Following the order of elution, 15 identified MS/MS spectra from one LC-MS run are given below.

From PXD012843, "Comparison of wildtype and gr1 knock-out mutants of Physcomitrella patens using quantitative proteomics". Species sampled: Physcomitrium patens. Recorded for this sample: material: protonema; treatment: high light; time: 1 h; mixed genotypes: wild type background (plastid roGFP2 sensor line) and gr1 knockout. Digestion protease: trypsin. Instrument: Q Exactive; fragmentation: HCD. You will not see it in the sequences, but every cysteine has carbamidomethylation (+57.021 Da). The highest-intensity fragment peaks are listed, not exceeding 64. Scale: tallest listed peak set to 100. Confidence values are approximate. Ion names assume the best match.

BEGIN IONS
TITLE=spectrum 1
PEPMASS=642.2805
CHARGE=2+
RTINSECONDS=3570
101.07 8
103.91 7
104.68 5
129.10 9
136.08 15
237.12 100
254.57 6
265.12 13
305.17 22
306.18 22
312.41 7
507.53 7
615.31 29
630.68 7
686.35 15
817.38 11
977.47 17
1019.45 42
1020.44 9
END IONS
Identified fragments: 129.10 [y1-H2O], 136.08 [imm. Y], 237.12 [a2], 265.12 [b2], 615.31 [y6], 686.35 [y7], 817.38 [y8], 1019.45 [y10]
Ranking:
1) TYSDMAGPENAK	probable

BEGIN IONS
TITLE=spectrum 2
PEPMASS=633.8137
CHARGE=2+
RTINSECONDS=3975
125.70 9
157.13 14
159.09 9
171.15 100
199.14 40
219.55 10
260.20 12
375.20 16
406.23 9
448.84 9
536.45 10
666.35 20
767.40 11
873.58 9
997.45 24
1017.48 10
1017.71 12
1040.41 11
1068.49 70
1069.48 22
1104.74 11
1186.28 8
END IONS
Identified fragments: 171.15 [a2], 199.14 [b2], 375.20 [y7-H2O++], 406.23 [y4], 666.35 [y6], 767.40 [y7], 997.45 [y9], 1068.49 [y10]
Ranking:
1) VVADDTPYTSAK	probable

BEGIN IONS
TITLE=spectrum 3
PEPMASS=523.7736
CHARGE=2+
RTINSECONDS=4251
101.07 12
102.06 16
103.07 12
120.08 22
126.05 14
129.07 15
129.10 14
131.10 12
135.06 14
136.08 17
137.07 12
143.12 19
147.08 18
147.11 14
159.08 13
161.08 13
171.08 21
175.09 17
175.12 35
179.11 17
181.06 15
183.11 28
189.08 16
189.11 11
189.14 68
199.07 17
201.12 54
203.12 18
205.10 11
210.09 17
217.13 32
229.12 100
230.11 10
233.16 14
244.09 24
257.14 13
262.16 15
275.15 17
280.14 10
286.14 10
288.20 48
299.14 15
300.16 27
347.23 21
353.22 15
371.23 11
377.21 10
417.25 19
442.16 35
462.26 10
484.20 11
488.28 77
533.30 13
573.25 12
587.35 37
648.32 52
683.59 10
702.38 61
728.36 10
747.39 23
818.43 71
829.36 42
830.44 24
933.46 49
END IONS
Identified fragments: 129.10 [y1-H2O], 147.11 [y1], 201.12 [a2], 229.12 [b2], 300.16 [b3], 347.23 [y3], 462.26 [y4], 533.30 [y5], 648.32 [y6], 747.39 [y7], 818.43 [y8], 933.46 [y9]
Ranking:
1) IDAVDADTVK	confident
Apparently also in the isolation window: ESGADVAELR [z=2] - 175.12 [y1], 288.20 [y2], 417.25 [y3], 488.28 [y4], 587.35 [y5], 702.38 [y6], 830.44 [y8]

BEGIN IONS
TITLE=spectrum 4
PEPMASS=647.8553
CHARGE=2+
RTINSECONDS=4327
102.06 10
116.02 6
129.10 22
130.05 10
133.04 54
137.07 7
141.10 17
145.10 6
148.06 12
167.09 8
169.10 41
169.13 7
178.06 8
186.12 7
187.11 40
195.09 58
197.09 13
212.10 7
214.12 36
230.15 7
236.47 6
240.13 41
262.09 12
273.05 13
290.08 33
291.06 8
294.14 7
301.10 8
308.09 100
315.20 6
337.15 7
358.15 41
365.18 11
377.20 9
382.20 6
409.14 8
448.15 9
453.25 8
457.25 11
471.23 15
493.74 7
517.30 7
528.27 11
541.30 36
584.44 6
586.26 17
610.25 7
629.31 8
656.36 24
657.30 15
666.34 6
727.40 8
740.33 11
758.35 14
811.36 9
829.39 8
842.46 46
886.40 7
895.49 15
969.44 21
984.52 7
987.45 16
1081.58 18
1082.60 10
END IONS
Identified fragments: 102.06 [imm. E], 129.10 [y1-H2O], 141.10 [a2], 169.10 [b2], 240.13 [b3], 382.20 [b5], 457.25 [y8++], 895.49 [y8-H2O], 984.52 [y9]
Ranking:
1) APAAAKPSPVEEK	probable

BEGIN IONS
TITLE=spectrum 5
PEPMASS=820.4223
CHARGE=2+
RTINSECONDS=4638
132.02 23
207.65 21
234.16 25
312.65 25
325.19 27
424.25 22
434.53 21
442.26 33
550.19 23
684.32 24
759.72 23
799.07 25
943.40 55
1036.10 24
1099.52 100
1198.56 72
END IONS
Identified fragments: 325.19 [b4-H2O], 424.25 [b5-H2O], 442.26 [b5], 684.32 [y6], 943.40 [y9], 1198.56 [y12]
Ranking:
1) LGATVVGVSGDSPESHK	probable

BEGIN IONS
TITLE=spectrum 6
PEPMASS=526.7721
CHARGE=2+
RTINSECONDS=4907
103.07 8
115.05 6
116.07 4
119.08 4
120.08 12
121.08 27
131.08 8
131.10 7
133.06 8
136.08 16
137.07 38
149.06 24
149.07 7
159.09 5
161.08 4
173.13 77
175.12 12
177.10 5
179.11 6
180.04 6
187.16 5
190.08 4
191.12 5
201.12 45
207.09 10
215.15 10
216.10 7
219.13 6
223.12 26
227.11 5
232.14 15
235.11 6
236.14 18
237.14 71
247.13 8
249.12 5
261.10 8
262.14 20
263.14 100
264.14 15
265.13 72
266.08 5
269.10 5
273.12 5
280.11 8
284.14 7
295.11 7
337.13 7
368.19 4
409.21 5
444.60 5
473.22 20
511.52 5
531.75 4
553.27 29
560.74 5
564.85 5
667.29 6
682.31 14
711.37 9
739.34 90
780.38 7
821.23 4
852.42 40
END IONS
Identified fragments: 136.08 [imm. Y], 173.13 [a2], 175.12 [y1], 201.12 [b2], 409.21 [y3], 553.27 [y5], 682.31 [y6], 739.34 [y7], 852.42 [y8]
Ranking:
1) SLIGEGSYAR	confident

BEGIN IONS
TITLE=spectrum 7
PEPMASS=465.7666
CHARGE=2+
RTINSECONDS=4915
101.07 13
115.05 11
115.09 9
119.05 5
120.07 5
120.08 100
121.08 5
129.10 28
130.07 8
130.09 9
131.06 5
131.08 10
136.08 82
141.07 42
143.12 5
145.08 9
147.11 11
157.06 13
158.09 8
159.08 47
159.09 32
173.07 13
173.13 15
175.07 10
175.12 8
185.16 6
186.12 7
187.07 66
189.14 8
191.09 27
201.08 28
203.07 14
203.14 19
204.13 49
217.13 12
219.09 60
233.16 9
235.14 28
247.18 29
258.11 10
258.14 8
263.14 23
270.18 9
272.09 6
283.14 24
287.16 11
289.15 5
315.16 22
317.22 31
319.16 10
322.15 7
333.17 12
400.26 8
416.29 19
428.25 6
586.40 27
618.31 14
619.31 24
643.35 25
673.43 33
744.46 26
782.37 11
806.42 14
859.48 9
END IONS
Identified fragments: 129.10 [y1-H2O], 130.09 [y1-NH3], 147.11 [y1], 159.08 [a2], 186.12 [y2-H2O], 187.07 [b2], 204.13 [y2], 258.11 [b3], 258.14 [int. SGI], 270.18 [int. GIV], 317.22 [y3], 416.29 [y4], 586.40 [y6], 673.43 [y7], 744.46 [y8], 859.48 [y9]
Ranking:
1) ADASGIVLGK	confident

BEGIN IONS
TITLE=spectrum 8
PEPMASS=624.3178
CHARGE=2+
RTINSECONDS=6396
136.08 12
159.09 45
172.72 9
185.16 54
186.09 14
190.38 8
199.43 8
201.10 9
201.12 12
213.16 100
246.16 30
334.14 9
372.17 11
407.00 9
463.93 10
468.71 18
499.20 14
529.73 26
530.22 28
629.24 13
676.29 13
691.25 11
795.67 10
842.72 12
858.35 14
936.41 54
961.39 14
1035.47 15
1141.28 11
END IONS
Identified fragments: 136.08 [imm. Y], 185.16 [a2], 213.16 [b2], 246.16 [y2], 468.71 [y8++], 676.29 [y6], 936.41 [y8], 1035.47 [y9]
Ranking:
1) VLVPYDAEDAR	probable

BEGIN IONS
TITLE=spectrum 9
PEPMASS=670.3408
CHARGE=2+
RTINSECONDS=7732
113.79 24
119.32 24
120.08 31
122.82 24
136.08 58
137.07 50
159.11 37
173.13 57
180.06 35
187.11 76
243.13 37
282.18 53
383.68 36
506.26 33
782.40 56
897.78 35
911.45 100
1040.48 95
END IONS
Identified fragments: 136.08 [imm. Y], 159.11 [a2], 187.11 [b2], 243.13 [int. LE], 282.18 [b3-H2O], 506.26 [y5], 782.40 [y7], 911.45 [y8], 1040.48 [y9]
Ranking:
1) VSLEELYNGTSK	probable

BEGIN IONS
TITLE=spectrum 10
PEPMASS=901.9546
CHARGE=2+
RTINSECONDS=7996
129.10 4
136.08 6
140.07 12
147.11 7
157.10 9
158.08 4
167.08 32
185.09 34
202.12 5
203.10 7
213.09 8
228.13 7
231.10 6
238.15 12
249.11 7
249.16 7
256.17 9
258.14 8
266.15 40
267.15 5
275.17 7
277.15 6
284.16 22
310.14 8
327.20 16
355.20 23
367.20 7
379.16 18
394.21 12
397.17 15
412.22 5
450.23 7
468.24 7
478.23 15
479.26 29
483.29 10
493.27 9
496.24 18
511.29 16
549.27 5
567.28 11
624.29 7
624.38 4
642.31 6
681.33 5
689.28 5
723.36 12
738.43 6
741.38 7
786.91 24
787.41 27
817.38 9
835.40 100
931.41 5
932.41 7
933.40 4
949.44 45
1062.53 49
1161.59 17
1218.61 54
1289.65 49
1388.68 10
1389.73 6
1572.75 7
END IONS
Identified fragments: 129.10 [y1-H2O], 147.11 [y1], 157.10 [int. GV], 167.08 [int. PS-H2O], 185.09 [int. PS], 203.10 [a2], 213.09 [b2-H2O], 228.13 [int. IN], 231.10 [b2], 258.14 [y2-NH3], 266.15 [int. PSV-H2O], 275.17 [y2], 284.16 [int. PSV], 310.14 [b3-H2O], 327.20 [int. VIN], 355.20 [int. PSVA], 397.17 [b4-H2O], 412.22 [int. PSVAG], 479.26 [y4], 496.24 [b5-H2O], 511.29 [int. PSVAGV], 567.28 [b6-H2O], 642.31 [b7], 681.33 [y6], 723.36 [b8-H2O], 741.38 [b8], 786.91 [y16++], 787.41 [y16++ isotope], 817.38 [y8-H2O], 835.40 [y8], 932.41 [y9-NH3], 949.44 [y9], 1062.53 [y10], 1161.59 [y11], 1218.61 [y12], 1289.65 [y13]
Ranking:
1) ETPSVAGVINPGSDGFQK	confident

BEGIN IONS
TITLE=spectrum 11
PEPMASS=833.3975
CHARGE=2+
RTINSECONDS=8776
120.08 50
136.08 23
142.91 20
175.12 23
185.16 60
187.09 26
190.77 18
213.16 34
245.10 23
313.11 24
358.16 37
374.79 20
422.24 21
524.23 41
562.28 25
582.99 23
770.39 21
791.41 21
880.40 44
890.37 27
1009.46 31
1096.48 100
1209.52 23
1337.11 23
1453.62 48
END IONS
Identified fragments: 175.12 [y1], 185.16 [a2], 213.16 [b2], 358.16 [int. LDE], 524.23 [y4], 880.40 [y7], 1009.46 [y8], 1096.48 [y9], 1453.62 [y12]
Ranking:
1) VLDELSENEISMMR	probable

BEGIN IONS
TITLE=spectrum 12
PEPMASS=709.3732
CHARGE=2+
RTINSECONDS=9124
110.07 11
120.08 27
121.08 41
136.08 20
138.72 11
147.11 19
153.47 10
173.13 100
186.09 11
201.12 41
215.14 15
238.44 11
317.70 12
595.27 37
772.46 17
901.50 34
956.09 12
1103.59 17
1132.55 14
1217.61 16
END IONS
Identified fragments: 147.11 [y1], 173.13 [a2], 186.09 [int. NA], 201.12 [b2], 772.46 [y7], 901.50 [y8], 1103.59 [y10], 1217.61 [y11]
Ranking:
1) TVNAMELAQEALK	probable

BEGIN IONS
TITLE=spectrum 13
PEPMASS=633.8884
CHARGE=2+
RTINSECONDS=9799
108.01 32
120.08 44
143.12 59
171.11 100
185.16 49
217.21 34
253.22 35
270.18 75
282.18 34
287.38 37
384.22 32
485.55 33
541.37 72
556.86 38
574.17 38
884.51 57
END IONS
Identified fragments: 143.12 [a2], 171.11 [b2], 270.18 [b3], 282.18 [int. PAL], 541.37 [y5], 884.51 [y8]
Ranking:
1) GIVLEDVPALLK	probable

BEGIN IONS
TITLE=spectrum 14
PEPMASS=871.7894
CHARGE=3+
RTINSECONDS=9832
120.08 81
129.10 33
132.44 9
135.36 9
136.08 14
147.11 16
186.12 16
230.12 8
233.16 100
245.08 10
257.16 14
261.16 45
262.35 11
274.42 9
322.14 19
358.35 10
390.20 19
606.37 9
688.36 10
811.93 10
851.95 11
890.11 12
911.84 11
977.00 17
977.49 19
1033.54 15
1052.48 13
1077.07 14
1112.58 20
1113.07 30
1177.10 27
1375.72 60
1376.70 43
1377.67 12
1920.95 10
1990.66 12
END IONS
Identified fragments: 120.08 [imm. F], 129.10 [y1-H2O], 136.08 [imm. Y], 147.11 [y1], 186.12 [int. GK], 233.16 [a2], 245.08 [int. DE], 257.16 [int. AGK], 261.16 [b2], 322.14 [int. SYA], 390.20 [b3], 688.36 [y12++], 851.95 [y16++], 977.00 [y18++], 1033.54 [y19++], 1052.48 [y9], 1077.07 [y20++], 1112.58 [y21++], 1113.07 [b21++], 1177.10 [y22++], 1375.72 [y12]
Ranking:
1) FLEASLSYAAGKPILSDQAFDELK	probable

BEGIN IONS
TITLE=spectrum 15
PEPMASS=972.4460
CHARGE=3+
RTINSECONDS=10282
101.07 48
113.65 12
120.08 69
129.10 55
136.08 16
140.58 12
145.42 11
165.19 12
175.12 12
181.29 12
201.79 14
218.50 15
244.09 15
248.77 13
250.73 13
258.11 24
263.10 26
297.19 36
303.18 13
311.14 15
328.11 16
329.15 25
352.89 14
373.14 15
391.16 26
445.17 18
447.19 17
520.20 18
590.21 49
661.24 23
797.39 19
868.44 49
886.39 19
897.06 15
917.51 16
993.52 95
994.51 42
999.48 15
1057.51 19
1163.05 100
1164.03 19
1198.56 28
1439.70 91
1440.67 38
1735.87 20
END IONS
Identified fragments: 101.07 [imm. Q], 120.08 [imm. F], 136.08 [imm. Y], 175.12 [y1], 244.09 [int. DQ], 258.11 [int. QE], 263.10 [b2], 297.19 [int. PAK], 303.18 [y2], 311.14 [int. QEA-H2O], 328.11 [int. PDD], 329.15 [int. QEA], 391.16 [b3], 447.19 [int. PYAD], 520.20 [b4], 590.21 [int. PDDFD], 797.39 [y6], 868.44 [y15++], 993.52 [y8], 999.48 [y17++], 1163.05 [y20++], 1198.56 [y21++], 1439.70 [y12], 1735.87 [y15]
Ranking:
1) FDQEAPDDFDPAKPYADPVAFFEQR	probable